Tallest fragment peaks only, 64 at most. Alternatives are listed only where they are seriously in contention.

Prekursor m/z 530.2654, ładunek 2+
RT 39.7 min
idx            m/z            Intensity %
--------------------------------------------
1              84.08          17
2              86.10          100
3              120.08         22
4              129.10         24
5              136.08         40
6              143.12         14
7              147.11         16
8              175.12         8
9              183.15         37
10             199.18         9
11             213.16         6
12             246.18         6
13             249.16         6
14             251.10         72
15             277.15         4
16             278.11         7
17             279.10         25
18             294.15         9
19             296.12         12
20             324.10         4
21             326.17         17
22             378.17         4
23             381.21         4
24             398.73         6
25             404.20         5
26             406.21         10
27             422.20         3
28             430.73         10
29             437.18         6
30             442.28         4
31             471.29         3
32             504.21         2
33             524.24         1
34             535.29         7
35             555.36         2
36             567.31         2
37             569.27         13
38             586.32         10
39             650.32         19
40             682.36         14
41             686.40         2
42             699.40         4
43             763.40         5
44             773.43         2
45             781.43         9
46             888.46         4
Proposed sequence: DYVLYC(cam)VK
How sure: confident, 99%
Other contenders: none close
Formula: C49H74N10O14S
Calculated monoisotopic mass: 1058.5107 Da
Mass error: +5.3 ppm
Intensity explained: 62%
Bond coverage: 6 of 7
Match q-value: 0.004
Peptide ends: one end was not made by the enzyme
Matched peaks:
| m/z | ion |
|---|---|
| 86.10 | imm. L/I |
| 251.10 | a2 |
| 136.08 | imm. Y |
| 279.10 | b2 |
| 129.10 | y1-18 |
| 84.08 | imm. K-17 |
| 147.11 | y1 |
| 682.36 | y5 |
| 569.27 | y4 |
| 406.21 | y3 |
| 781.43 | y6 |
| 437.18 | LYC(cam) internal |
| 249.16 | LY-28 internal |
| 213.16 | VL internal |
| 246.18 | y2 |
| 324.10 | YC(cam) internal |
| 277.15 | LY internal |
| 378.17 | b3 |

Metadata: Enzyme: trypsin. The measurements were made on Q Exactive HF.